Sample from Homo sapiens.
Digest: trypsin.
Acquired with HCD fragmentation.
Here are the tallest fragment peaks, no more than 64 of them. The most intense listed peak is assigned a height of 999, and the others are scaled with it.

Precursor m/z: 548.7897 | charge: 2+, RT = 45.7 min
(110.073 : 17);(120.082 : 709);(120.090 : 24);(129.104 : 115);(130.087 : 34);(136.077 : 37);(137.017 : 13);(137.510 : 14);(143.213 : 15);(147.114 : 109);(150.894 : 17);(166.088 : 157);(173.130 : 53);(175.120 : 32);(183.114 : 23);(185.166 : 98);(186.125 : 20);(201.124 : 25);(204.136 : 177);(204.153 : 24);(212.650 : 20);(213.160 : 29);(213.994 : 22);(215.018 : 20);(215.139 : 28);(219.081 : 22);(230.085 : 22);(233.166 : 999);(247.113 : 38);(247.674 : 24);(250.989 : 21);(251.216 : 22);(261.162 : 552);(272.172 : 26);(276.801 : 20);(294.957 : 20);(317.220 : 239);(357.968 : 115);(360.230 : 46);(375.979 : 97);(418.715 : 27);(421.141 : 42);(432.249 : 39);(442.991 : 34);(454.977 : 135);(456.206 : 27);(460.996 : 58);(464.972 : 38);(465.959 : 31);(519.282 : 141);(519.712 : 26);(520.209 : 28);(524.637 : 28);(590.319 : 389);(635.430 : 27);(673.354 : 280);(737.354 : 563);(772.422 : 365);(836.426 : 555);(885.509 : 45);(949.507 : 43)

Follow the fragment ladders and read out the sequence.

For precursor m/z 548.7897 and charge 2+: neutral mass 1095.565 Da.

In the y series, reading runs from the C-terminus and begins at water plus a proton (19.018):
y1 147.114: +128.096 = K
y2 204.136: +57.022 = G
y3 317.220: +113.084 = L/I
y4 432.249: +115.029 = D
y5 519.282: +87.033 = S
y6 590.319: +71.037 = A
y7 737.354: +147.035 = M(+15.99)
y8 836.426: +99.072 = V
y9 949.507: +113.081 = L/I
Last y ion to whole peptide (MH+): 147.07 = F

From the N-terminus, the b series, with one proton (1.007) as its origin:
b2 261.162: +260.155 = maybe F + L/I; order not shown
b3 360.230: +99.068 = V

We match the spectrum to FLVM[Oxidation]ASDLGK, calculated mass 1095.563 Da. The mass differences alone cannot distinguish L from I.

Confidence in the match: secure, 99%
Ion assignments:
- 147.114: y(1)
- 204.136: y(2)
- 317.220: y(3)
- 432.249: y(4)
- 519.282: y(5)
- 590.319: y(6)
- 737.354: y(7)
- 836.426: y(8)
- 418.715: y(8)++
- 949.507: y(9)
- 261.162: b(2)
- 360.230: b(3)
- 129.104: y(1)-H2O
- 130.087: y(1)-NH3
- 186.125: y(2)-H2O
- 673.354: y(7)-CH4SO
- 772.422: y(8)-CH4SO
- 885.509: y(9)-CH4SO
- 233.166: a(2)
- 185.166: int. LV-CO
- 213.160: int. LV
- 219.081: int. M[Oxidation]A
- 247.113: int. VM[Oxidation]
- 421.141: int. M[Oxidation]ASD
- 120.082: Imm-F